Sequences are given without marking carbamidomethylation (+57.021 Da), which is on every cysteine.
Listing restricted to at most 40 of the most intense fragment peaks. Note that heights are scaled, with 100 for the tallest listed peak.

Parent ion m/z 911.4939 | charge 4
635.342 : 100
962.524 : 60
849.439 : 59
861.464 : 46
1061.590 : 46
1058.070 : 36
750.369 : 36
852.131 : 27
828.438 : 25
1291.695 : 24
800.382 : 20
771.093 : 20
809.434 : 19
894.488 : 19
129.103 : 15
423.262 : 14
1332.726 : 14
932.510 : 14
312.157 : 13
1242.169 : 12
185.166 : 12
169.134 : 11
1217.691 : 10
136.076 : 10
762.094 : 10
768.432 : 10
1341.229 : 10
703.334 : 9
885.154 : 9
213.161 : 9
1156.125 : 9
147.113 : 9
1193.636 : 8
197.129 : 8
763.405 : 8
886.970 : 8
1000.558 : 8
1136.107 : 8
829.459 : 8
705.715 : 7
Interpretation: LTVYLGKRDFVDHLDKVDPVDGVVLVDPDYLK
Match confidence: very likely, 90%
Next best: none
Mods: none
Formula: C168H264N40O50
Monoisotopic mass: 3641.9345 Da
Precursor mass error: +3.3 ppm
Intensity explained: 83%
Bond coverage: 14 of 31
Protein: Beta-arrestin-2 (ARRB2, P32121)
Residues: 19-50
Organism: Homo sapiens
Order taken from the database: L1-L14, K16-V17, P19-V20, P28-D29, Y30-L31
Peak assignments:
m/z 129.103: y1-18
m/z 136.076: Y immonium
m/z 147.113: y1
m/z 185.166: internal-VL-28
m/z 197.129: b2-18
m/z 213.161: internal-VL
m/z 312.157: internal-VDP
m/z 423.262: y3
m/z 635.342: y5
m/z 705.715: b18^3
m/z 750.369: y6
m/z 771.093: b20^3
m/z 809.434: b21^3
m/z 828.438: b22^3
m/z 829.459: b14^2
m/z 849.439: y7
m/z 861.464: b23^3
m/z 886.970: b15^2
m/z 894.488: b24^3
m/z 962.524: y8
m/z 1000.558: b17^2
m/z 1058.070: b18^2
m/z 1061.590: y9
m/z 1156.125: b20^2
m/z 1217.691: y11
m/z 1242.169: b22^2
m/z 1291.695: b23^2
m/z 1332.726: y12
m/z 1341.229: b24^2

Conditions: Sample organism: Homo sapiens. The enzyme used for digestion was trypsin. Precursor fragmentation: HCD.